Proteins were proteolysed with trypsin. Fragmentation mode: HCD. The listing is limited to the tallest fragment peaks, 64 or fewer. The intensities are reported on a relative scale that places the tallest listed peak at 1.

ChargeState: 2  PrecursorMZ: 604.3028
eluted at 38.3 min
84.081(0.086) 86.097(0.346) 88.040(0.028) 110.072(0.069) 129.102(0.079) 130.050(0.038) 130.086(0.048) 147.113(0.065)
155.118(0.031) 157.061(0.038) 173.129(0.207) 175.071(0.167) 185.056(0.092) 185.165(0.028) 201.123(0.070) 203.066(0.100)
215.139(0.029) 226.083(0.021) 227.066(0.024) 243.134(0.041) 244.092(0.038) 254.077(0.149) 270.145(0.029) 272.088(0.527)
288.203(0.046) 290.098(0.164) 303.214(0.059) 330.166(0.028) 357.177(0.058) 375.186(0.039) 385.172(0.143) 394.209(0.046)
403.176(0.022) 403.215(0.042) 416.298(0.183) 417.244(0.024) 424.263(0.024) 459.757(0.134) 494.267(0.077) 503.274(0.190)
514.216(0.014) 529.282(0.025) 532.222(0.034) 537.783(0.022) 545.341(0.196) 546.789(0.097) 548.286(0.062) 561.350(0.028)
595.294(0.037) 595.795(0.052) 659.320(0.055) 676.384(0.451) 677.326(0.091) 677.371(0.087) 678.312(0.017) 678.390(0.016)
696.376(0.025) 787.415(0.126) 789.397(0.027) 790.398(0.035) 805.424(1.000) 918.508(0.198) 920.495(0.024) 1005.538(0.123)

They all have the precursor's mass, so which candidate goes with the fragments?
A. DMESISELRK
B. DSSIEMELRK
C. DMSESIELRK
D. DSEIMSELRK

Choice B (DSSIEMELRK). Totals of matched b and y ions: 5 for A, 15 for B, 5 for C and 8 for D.

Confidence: 0.99
Peak identities:
ion	m/z
y(6)	805.424
b(3)-H2O	272.088
y(5)	676.384
immonium L/I	86.097
internal-SI-CO	173.129
y(7)	918.508
y(4)	545.341
y(8) 2+	503.274
y(3)	416.298
a(2)	175.071
b(3)	290.098
b(4)-H2O	385.172
y(7) 2+	459.757
y(6)-H2O	787.415
y(8)	1005.538
b(2)	203.066
y(9) 2+	546.789
b(2)-H2O	185.056
immonium K-NH3	84.081
y(1)-H2O	129.102
y(8)-H2O 2+	494.267
internal-SI	201.123
y(1)	147.113
y(2)	303.214
p-NH3 2+	595.795
y(1)-NH3	130.086
y(6)-H2O 2+	394.209
y(6) 2+	403.215
internal-IE	243.134
p-H2O 2+	595.294
b(5)	532.222
internal-IE-CO	215.139
a(1)	88.040
internal-SIE	330.166
y(9)-H2O 2+	537.783
b(5)-H2O	514.216